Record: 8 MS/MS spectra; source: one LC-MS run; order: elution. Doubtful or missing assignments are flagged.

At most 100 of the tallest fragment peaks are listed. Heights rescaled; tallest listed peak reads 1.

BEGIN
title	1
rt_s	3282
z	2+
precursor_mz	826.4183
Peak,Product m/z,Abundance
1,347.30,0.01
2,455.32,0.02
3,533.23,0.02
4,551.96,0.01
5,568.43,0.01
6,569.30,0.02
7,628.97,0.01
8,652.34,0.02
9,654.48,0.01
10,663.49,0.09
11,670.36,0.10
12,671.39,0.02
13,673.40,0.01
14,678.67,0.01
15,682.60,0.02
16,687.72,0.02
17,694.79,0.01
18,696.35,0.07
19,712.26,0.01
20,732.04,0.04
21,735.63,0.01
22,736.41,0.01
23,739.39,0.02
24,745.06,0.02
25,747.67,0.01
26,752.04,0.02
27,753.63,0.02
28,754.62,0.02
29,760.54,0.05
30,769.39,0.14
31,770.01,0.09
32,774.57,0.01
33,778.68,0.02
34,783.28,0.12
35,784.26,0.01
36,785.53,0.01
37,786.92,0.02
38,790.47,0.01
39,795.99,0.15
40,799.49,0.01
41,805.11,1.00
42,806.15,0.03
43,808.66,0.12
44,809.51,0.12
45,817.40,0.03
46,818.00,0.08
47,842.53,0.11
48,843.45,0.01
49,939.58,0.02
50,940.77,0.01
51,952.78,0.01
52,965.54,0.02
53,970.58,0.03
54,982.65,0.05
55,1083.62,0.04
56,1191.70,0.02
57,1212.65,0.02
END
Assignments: 670.36 y6 | 842.53 y8 | 970.58 y9 | 1083.62 y10 | 663.49 y12++ | 769.39 y14++ | 982.65 b9 | 760.54 y14-H2O++ | 817.40 p-H2O++ | 671.39 y6 isotope | 843.45 y8 isotope
Likeliest peptide: [Carbamyl]-APDLELKGDHGETVK (very likely)
Precursor mass error: +0.4 ppm
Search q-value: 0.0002

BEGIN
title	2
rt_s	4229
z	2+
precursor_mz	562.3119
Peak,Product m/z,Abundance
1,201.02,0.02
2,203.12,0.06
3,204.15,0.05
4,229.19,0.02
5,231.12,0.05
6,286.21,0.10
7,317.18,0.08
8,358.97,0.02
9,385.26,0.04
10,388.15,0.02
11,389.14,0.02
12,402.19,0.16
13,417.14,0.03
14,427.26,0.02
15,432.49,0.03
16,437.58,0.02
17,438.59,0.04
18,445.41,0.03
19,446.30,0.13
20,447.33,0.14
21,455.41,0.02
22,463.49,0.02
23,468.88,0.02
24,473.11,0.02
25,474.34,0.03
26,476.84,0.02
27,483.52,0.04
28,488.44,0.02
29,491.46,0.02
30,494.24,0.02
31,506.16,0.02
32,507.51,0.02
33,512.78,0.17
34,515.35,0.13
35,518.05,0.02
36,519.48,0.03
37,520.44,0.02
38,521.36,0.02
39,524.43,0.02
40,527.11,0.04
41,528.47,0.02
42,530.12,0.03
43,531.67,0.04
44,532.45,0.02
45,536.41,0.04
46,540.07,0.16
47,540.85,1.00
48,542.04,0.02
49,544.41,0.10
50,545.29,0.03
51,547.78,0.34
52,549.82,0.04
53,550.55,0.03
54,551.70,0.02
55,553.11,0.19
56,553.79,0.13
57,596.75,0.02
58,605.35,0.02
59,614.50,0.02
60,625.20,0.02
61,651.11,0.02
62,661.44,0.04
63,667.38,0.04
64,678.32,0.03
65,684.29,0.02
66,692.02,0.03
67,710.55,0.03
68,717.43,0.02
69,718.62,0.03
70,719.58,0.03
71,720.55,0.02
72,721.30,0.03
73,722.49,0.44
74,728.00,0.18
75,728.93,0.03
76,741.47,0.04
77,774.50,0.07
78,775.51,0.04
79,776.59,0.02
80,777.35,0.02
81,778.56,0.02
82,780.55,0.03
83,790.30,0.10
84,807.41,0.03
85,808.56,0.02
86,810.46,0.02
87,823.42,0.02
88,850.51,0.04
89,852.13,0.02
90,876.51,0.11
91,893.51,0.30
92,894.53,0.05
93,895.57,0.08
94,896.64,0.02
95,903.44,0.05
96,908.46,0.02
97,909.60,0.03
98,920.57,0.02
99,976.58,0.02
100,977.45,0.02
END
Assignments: 204.15 y2 | 317.18 y3 | 446.30 y4 | 722.49 y6 | 893.51 y7 | 447.33 y7++ | 512.78 y8++ | 231.12 b2 | 402.19 b3 | 678.32 b5 | 807.41 b6 | 920.57 b7 | 977.45 b8 | 876.51 y7-NH3 | 385.26 b3-NH3 | 790.30 b6-NH3 | 903.44 b7-NH3 | 203.12 a2 | 553.11 p-H2O++ | 894.53 y7 isotope
Likeliest peptide: VMK[Carbamyl]YIEIGK (very likely)
Precursor mass error: -1.3 ppm
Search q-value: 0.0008

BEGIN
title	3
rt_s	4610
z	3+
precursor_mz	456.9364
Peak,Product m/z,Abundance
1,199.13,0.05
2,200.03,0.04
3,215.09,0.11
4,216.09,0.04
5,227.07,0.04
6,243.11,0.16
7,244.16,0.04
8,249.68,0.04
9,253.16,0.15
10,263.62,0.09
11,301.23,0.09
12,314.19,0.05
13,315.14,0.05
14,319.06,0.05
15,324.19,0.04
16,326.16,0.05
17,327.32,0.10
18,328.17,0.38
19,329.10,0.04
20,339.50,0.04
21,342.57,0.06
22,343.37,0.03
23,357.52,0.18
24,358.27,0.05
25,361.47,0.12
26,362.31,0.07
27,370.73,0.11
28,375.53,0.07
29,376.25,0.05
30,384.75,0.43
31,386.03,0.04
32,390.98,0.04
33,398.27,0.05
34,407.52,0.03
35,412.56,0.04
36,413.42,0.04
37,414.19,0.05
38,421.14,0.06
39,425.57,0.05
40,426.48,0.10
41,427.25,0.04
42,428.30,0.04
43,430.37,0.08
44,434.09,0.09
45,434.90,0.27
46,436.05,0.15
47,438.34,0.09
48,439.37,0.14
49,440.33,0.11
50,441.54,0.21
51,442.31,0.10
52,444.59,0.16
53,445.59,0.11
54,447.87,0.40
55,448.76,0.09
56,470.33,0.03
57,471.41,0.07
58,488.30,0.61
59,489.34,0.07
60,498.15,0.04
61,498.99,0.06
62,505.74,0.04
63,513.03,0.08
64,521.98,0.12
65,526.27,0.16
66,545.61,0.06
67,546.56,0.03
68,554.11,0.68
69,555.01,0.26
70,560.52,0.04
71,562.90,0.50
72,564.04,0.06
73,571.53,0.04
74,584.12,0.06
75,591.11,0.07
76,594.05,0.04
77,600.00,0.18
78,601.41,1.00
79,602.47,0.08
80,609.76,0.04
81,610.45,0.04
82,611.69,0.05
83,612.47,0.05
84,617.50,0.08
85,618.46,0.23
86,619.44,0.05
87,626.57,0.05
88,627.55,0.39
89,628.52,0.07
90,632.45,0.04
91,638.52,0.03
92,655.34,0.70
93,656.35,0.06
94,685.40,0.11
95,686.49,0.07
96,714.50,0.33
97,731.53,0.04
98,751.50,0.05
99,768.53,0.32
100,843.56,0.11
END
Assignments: 488.30 y4 | 601.41 y5 | 301.23 y5++ | 714.50 y6 | 843.56 y7 | 521.98 y9++ | 600.00 y10++ | 327.32 b2 | 398.27 b3 | 526.27 b4 | 263.62 b4++ | 655.34 b5 | 328.17 b5++ | 768.53 b6 | 384.75 b6++ | 441.54 b7++ | 602.47 y5 isotope | 656.35 b5 isotope
Likeliest peptide: [Carbamidomethyl]-IRAQELINNLK (toss-up)

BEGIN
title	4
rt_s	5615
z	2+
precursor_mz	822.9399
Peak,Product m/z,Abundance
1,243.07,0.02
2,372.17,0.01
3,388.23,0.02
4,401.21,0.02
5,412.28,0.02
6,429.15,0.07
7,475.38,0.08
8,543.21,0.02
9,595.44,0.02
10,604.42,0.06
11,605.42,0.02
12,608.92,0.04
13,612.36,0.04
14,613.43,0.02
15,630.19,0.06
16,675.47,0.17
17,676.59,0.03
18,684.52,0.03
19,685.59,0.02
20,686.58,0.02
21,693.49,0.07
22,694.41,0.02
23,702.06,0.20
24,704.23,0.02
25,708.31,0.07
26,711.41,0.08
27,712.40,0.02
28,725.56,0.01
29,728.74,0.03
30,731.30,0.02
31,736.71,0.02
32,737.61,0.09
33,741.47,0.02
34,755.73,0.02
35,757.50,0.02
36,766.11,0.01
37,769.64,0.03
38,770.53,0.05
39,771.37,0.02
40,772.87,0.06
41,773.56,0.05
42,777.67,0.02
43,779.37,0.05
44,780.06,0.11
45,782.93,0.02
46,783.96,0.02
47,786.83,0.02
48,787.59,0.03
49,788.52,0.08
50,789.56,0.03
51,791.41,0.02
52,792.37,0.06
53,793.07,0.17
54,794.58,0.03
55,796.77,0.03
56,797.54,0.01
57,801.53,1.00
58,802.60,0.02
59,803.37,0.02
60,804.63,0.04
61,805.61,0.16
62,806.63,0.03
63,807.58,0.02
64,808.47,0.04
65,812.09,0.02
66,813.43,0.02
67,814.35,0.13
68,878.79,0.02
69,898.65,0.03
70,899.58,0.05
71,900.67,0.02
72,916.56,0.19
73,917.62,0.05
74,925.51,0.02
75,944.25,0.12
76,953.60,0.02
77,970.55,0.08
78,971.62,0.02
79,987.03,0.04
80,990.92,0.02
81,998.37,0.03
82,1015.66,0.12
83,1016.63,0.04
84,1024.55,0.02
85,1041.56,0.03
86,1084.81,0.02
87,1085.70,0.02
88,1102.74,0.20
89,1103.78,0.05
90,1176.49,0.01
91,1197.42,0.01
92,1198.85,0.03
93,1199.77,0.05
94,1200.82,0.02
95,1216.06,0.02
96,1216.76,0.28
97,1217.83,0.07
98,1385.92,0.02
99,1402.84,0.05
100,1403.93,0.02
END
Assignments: 475.38 y4 | 604.42 y5 | 675.47 y6 | 788.52 y7 | 916.56 y8 | 1015.66 y9 | 1102.74 y10 | 1216.76 y11 | 608.92 y11++ | 1402.84 y12 | 702.06 y12++ | 737.61 y13++ | 243.07 b3 | 429.15 b4 | 543.21 b5 | 630.19 b6 | 970.55 b9 | 1041.56 b10 | 770.53 y7-H2O | 898.65 y8-H2O | 899.58 y8-NH3 | 1199.77 y11-NH3 | 612.36 b6-H2O | 711.41 b7-H2O | 401.21 a4 | 605.42 y5 isotope | 676.59 y6 isotope | 771.37 y7-H2O isotope | 789.56 y7 isotope | 900.67 y8-NH3 isotope | 917.62 y8 isotope | 971.62 b9 isotope | 1016.63 y9 isotope | 1103.78 y10 isotope | 1200.82 y11-NH3 isotope | 1217.83 y11 isotope | 1403.93 y12 isotope
Likeliest peptide: [Carbamyl]-GAAWNSVQIAESLKK (very likely)
Precursor mass error: +1.3 ppm
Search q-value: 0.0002

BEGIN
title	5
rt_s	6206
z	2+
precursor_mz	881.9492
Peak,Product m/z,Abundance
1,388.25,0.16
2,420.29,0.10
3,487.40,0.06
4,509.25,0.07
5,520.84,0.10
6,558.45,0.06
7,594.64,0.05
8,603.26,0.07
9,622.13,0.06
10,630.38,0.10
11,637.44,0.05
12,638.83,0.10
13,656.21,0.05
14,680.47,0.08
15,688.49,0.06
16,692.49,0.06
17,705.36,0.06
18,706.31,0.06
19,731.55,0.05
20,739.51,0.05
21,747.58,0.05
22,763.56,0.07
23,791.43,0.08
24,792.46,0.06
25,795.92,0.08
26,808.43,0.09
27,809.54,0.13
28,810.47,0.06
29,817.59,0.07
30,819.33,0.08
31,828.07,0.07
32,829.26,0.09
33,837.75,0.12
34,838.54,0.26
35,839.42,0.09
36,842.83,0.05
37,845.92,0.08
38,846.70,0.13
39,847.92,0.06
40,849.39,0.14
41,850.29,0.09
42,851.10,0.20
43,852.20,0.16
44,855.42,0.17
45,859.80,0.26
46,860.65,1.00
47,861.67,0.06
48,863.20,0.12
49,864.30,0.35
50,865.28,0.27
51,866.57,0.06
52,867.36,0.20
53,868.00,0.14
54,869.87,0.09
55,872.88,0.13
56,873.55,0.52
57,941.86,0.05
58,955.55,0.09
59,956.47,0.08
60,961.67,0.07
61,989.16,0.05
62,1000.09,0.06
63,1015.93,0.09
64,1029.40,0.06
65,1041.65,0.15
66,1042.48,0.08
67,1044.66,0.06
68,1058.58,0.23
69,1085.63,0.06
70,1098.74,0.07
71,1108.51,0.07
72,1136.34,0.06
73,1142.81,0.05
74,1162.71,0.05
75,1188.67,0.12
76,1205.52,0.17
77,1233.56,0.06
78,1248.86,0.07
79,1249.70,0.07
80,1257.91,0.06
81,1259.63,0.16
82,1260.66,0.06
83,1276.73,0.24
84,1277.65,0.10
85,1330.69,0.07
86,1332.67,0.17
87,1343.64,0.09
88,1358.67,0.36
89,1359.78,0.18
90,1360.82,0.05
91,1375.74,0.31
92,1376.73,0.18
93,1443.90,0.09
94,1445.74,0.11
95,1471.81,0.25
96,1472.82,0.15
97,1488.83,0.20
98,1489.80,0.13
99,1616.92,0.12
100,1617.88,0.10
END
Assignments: 388.25 y3 | 487.40 y4 | 558.45 y5 | 705.36 y6 | 955.55 y8 | 1343.64 y11 | 420.29 b3 | 680.47 b5 | 808.43 b6 | 1058.58 b8 | 1205.52 b9 | 1276.73 b10 | 1375.74 b11 | 1488.83 b12 | 1616.92 b13 | 791.43 b6-NH3 | 1041.65 b8-NH3 | 1188.67 b9-NH3 | 1259.63 b10-NH3 | 1358.67 b11-NH3 | 1471.81 b12-NH3 | 872.88 p-H2O++ | 1042.48 b8-NH3 isotope | 1260.66 b10-NH3 isotope | 1277.65 b10 isotope | 1359.78 b11-NH3 isotope | 1376.73 b11 isotope | 1472.82 b12-NH3 isotope | 1489.80 b12 isotope | 1617.88 b13 isotope
Likeliest peptide: [Carbamyl]-RGYPYQSYFAVLQK (likely)

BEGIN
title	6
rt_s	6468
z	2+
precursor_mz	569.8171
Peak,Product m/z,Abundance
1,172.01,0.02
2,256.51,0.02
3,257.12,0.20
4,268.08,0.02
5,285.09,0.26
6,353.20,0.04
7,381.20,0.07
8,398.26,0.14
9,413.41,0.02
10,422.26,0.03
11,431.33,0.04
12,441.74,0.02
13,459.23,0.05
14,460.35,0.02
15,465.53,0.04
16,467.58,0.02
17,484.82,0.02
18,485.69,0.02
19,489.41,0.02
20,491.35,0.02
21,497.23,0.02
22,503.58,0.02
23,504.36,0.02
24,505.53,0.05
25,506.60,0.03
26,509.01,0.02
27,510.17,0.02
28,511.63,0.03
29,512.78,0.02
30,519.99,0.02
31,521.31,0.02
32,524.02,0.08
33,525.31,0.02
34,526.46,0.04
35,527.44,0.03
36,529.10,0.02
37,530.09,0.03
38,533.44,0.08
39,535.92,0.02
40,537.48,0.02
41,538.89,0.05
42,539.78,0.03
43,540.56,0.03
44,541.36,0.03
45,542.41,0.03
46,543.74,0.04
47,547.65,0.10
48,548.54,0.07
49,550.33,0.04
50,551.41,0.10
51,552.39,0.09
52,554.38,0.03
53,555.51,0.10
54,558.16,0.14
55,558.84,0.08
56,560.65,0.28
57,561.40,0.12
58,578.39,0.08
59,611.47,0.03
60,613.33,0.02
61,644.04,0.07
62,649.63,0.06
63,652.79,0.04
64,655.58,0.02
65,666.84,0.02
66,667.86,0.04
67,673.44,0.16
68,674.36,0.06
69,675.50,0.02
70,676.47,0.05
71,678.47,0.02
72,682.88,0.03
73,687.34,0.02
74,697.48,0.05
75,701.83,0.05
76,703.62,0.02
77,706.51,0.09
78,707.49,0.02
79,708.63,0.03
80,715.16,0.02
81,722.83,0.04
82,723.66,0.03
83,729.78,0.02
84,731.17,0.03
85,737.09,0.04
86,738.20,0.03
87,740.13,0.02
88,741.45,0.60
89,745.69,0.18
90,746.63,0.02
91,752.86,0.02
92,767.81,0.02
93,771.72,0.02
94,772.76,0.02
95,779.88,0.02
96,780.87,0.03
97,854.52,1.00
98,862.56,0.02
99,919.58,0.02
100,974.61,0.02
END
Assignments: 431.33 y4 | 578.39 y5 | 741.45 y6 | 854.52 y7 | 172.01 b1 | 285.09 b2 | 398.26 b3 | 268.08 b2-NH3 | 381.20 b3-NH3 | 974.61 b8-H2O | 257.12 a2 | 560.65 p-H2O++
Likeliest peptide: [Carbamidomethyl]-NLIYFGNLK (likely)

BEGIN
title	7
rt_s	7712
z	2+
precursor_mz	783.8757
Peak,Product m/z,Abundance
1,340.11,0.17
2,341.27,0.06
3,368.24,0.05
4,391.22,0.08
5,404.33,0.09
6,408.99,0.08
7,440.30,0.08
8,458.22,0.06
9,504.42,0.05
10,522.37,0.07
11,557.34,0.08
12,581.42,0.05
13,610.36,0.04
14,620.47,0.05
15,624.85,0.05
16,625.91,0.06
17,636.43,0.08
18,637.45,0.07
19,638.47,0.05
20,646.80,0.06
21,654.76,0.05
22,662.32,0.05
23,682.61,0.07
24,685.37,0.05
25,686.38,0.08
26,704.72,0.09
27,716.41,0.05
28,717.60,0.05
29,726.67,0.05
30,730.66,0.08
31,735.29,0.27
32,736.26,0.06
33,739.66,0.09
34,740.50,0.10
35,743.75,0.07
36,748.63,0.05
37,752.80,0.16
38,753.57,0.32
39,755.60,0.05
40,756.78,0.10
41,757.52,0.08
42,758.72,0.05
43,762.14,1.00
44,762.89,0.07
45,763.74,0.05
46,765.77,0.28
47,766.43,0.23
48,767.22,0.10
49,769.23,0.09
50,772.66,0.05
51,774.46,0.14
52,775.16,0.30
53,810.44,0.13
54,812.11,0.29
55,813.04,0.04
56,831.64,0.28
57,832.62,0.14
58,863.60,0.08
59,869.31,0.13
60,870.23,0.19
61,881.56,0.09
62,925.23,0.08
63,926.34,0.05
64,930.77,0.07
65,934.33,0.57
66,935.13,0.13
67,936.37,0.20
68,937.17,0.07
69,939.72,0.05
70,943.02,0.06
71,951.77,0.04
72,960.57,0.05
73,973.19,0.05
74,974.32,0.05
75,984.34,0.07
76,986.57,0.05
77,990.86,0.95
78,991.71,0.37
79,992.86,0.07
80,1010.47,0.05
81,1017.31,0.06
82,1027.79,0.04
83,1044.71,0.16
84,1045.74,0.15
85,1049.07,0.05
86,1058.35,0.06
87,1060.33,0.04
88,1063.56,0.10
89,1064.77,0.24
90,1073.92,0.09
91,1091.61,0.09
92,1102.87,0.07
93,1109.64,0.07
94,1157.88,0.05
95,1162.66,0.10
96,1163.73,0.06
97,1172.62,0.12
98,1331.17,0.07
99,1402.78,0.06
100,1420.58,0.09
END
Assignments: 581.42 y4 | 753.57 y6 | 810.44 y7 | 881.56 y8 | 1010.47 y9 | 1109.64 y10 | 458.22 b4 | 557.34 b5 | 686.38 b6 | 757.52 b7 | 986.57 b10 | 1172.62 b11 | 1420.58 b13 | 620.47 y5-H2O | 1091.61 y10-H2O | 440.30 b4-H2O | 1402.78 b13-H2O | 775.16 p-H2O++
Likeliest peptide: [Carbamyl]-AETIVEAGDGWTFK (very likely)
Precursor mass error: +0.4 ppm
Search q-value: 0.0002

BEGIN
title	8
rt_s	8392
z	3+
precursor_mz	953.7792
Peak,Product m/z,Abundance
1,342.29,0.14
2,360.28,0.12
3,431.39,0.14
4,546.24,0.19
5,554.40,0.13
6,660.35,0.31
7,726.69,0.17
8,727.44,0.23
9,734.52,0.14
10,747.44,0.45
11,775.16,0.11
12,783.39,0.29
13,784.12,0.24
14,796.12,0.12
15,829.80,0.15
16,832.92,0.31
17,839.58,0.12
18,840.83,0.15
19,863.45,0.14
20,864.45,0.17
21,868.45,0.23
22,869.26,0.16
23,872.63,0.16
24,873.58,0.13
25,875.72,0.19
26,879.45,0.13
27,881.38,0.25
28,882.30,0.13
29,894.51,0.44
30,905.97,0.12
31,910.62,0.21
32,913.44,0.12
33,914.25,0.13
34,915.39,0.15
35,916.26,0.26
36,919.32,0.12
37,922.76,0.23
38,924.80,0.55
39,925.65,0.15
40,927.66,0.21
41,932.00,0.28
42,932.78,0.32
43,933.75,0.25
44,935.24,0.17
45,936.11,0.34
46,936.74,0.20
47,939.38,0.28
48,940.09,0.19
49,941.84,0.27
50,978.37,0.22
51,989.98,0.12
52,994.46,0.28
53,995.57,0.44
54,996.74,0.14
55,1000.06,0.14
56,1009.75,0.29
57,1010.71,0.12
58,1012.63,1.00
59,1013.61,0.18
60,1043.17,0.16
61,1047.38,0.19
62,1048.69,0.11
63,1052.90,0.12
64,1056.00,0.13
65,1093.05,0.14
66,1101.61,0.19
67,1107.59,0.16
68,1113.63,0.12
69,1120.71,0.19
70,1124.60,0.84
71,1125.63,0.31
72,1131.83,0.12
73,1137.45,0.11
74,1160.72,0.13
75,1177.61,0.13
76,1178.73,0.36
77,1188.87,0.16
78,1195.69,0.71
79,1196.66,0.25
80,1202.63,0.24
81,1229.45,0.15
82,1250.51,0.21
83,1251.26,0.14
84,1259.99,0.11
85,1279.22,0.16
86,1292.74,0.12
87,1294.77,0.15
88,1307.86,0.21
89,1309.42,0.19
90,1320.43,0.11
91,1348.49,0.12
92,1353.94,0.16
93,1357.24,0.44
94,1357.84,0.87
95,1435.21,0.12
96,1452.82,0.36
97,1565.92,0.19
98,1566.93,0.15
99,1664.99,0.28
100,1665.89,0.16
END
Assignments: 360.28 y3 | 431.39 y4 | 546.24 y5 | 660.35 y6 | 747.44 y7 | 894.51 y8 | 1009.75 y9 | 1124.60 y10 | 1195.69 y11 | 1294.77 y12 | 924.80 y17++ | 989.98 y18++ | 881.38 b7 | 1012.63 b8 | 1452.82 b12 | 1565.92 b13 | 1664.99 b14 | 832.92 b14++ | 868.45 b15++ | 1307.86 b23++ | 1357.24 b24++ | 1107.59 y10-NH3 | 1177.61 y11-H2O | 554.40 b5-NH3 | 863.45 b7-H2O | 995.57 b8-NH3 | 882.30 b7 isotope | 996.74 b8-NH3 isotope | 1010.71 y9 isotope | 1013.61 b8 isotope | 1125.63 y10 isotope | 1196.66 y11 isotope | 1566.93 b13 isotope | 1665.89 b14 isotope
Likeliest peptide: EK[Carbamyl]GVNFYMPEDVLVADDFSNDANVK (toss-up); alternatively [Carbamyl]-EKGVNFYMPEDVLVADDFSNDANVK (long shot)
Localization is not certain.

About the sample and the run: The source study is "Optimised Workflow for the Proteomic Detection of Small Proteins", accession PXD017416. Sample species: Bacillus subtilis subsp. subtilis str. 168. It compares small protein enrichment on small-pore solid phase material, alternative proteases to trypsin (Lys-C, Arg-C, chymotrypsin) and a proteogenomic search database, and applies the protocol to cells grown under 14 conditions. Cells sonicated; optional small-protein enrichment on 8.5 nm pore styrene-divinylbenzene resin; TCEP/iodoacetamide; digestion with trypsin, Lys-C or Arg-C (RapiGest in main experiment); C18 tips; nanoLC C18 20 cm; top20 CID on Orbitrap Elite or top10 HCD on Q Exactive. The sample: strain: 168 trp+; material: cells; extract: Lys-C digest; method: LTQ Orbitrap Elite, CID. Peptides were generated by digestion with trypsin. Fragmentation mode: CID. The fragment scans are low resolution (about ±0.5 m/z).